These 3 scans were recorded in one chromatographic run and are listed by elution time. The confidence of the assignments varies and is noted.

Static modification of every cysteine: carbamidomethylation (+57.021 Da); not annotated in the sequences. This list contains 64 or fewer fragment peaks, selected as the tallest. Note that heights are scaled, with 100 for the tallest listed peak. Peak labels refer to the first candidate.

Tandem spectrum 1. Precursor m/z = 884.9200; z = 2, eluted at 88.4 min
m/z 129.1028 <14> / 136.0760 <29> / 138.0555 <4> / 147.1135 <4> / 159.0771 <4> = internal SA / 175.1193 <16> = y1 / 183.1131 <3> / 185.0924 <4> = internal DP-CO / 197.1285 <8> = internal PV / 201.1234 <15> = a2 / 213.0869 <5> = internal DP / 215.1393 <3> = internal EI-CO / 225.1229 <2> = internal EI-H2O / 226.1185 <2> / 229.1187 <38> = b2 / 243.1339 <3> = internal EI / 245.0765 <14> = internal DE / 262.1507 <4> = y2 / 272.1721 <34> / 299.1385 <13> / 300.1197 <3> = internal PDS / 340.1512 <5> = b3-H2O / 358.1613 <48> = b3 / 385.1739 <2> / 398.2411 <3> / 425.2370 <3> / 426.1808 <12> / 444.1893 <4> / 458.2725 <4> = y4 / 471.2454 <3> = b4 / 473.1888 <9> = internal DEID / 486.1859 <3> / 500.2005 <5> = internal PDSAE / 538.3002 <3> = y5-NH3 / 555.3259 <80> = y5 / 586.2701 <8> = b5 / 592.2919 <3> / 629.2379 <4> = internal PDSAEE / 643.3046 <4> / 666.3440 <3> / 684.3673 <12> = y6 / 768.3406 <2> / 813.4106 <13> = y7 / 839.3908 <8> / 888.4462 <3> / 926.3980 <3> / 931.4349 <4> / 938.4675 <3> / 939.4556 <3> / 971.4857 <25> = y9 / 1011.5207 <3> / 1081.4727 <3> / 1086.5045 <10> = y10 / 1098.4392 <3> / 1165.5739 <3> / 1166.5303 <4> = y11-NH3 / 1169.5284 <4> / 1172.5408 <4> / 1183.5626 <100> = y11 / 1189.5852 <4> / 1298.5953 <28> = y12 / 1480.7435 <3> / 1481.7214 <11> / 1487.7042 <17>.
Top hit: LDEIDPDSAEEPPVSR [99%]
PTMs: none; Chemical formula: C74H117N19O31

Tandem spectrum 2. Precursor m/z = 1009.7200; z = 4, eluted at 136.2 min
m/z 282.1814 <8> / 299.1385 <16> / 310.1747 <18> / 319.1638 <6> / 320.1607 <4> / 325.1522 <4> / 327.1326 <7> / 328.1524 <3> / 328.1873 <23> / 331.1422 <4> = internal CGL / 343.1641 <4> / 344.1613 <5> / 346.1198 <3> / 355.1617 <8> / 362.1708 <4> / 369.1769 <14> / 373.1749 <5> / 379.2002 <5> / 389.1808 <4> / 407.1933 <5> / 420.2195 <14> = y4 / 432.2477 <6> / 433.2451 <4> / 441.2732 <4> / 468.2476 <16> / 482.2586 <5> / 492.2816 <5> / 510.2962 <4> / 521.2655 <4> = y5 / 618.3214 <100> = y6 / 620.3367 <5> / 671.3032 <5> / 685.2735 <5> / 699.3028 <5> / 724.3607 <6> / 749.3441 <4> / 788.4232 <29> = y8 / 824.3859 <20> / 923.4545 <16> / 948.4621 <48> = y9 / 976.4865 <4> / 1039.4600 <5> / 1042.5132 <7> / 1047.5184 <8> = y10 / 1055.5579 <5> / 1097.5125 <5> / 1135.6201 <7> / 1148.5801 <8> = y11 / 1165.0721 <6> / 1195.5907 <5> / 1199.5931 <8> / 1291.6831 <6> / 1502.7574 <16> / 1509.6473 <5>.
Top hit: (+43.01)-VVLSCPNGGSLTHTYTHIESCQCQDTVCGLPTGTSR [60%]; or anything else [40%]

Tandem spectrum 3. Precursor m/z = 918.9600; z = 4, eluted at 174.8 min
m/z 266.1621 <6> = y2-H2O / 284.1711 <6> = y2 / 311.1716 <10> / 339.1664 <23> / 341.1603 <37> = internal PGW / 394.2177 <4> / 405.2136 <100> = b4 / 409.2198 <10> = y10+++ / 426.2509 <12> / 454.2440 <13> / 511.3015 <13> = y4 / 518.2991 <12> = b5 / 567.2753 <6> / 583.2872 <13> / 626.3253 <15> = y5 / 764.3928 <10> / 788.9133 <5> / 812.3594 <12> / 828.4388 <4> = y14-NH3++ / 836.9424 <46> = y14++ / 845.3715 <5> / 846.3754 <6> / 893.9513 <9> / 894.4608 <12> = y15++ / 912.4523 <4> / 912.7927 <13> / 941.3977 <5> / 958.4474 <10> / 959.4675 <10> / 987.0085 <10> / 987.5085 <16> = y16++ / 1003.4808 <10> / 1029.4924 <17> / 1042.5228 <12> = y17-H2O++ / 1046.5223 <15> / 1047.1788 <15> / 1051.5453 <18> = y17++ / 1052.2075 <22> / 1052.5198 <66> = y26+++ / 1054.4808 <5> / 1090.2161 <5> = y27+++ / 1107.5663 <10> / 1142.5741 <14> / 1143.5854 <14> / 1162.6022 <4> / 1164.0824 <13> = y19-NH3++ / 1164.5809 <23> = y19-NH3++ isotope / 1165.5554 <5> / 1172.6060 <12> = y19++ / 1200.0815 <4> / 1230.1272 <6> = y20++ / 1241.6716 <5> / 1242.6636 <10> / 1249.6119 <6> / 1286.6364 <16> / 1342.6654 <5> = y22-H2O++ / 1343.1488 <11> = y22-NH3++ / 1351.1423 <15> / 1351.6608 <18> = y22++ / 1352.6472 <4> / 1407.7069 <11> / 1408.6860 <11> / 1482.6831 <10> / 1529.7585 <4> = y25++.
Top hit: GALYIPGWIENDEIQWN(+0.98)PPRPEINKDDVQHK [45%]; or GALYIPGWIENDEIQWNPPRPEINKDDVQHK with an M+1 precursor [30%]; or GALYIPGWIENDEIQ(+0.98)WNPPRPEINKDDVQHK [10%]; or GALYIPGWIEN(+0.98)DEIQWNPPRPEINKDDVQHK [5%]

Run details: Material from Homo sapiens was analysed. Conditions of this sample: material: colon mucosa biopsy (sigmoid); clinical group: ulcerative colitis (non-inflamed tissue); method: nanoLC C18, Q Exactive Plus, positive DDA, label-free. Note that fragmentation was by HCD.